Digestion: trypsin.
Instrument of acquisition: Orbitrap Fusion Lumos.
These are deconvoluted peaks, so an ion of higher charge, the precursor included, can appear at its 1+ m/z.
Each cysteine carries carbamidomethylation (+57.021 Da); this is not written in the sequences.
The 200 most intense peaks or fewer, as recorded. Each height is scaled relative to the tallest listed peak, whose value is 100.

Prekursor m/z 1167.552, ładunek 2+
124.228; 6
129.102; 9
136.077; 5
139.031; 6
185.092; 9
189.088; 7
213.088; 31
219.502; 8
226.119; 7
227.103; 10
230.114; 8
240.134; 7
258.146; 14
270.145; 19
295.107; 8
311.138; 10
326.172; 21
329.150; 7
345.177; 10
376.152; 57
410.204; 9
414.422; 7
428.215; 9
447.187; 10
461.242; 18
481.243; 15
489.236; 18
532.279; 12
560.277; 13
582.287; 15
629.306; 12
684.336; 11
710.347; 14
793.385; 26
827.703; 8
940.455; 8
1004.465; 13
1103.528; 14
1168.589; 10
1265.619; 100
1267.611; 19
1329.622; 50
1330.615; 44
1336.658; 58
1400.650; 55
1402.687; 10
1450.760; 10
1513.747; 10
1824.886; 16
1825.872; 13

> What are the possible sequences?
STVGTPDYIAPEVFM[Oxidation]QTGYNK
Confidence in the match: 0.99
Other candidates: nothing close

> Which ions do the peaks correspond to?
481.24: y(4)
582.29: y(5)
710.35: y(6)
1004.47: y(8)
1103.53: y(9)
1329.62: y(11)
1400.65: y(12)
1513.75: y(13)
189.09: b(2)
345.18: b(4)
129.10: y(1)-H2O
793.39: y(7)-CH4SO
940.46: y(8)-CH4SO
1265.62: y(11)-CH4SO
1336.66: y(12)-CH4SO
1824.89: y(16)-CH4SO
270.15: b(3)-H2O
428.22: b(5)-H2O
240.13: int. TVG-H2O
258.15: int. TVG
326.17: int. PEV
376.15: int. PDY
489.24: int. PDYI
560.28: int. PDYIA
136.08: imm. Y
1330.62: y(11) M+1

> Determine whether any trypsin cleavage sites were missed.
Zero.

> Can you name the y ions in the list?
y4, y5, y6, y8, y9, y11, y12 and y13.

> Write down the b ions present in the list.
b2 and b4.

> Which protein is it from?
Serine/threonine-protein kinase 38 (STK38, Q15208), residues 281 to 301 (other genes whose proteins hold it: 1).